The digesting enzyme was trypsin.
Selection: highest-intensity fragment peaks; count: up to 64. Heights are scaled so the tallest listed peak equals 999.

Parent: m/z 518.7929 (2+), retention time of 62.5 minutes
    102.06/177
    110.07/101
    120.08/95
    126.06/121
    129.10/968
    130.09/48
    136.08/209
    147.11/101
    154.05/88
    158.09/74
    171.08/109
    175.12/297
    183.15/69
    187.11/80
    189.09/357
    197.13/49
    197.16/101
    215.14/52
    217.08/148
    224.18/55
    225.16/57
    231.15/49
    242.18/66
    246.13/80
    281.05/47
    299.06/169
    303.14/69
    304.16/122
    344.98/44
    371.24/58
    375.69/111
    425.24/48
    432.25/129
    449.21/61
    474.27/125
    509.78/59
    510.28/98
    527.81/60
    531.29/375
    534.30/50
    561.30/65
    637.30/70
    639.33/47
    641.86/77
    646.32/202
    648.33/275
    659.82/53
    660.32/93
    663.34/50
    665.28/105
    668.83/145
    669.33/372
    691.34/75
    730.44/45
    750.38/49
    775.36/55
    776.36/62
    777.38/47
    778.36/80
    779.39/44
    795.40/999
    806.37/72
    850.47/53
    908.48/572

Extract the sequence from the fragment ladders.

The neutral mass of the precursor (m/z 518.7929, 2+) is 1035.571 Da.

We read the y series from the C-terminus, starting from water plus a proton (19.018):
y1 175.12: +156.10 = R
y(n) 432.25: +257.13 = tentatively A + W, or E + K, or R + T, order unknown
y(n) 561.30: +129.05 = E
y(n) 648.33: +87.03 = S
y(n) 795.40: +147.07 = F
y(n) 908.48: +113.08 = L/I
End of the y ladder to MH+: 128.10 = K

These steps get as far as KLFSE<257.13>R, leaving the gaps open. Any L could be I.

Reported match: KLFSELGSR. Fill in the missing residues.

257.13: LGS, 257.138 by calculation
Its calculated mass is 1035.571 Da, and the precursor gives 1035.571.

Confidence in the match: secure, 99%
Annotated peaks: y1 = 175.12, y4 = 432.25, y5 = 561.30, y6 = 648.33, y7 = 795.40, y8 = 908.48, b2 = 242.18, y1-NH3 = 158.09, y7-H2O = 777.38, y7-NH3 = 778.36, b2-H2O = 224.18, b2-NH3 = 225.16, b3-H2O = 371.24, precursor-H2O 2+ = 509.78, precursor-NH3 2+ = 510.28, E immonium = 102.06, F immonium = 120.08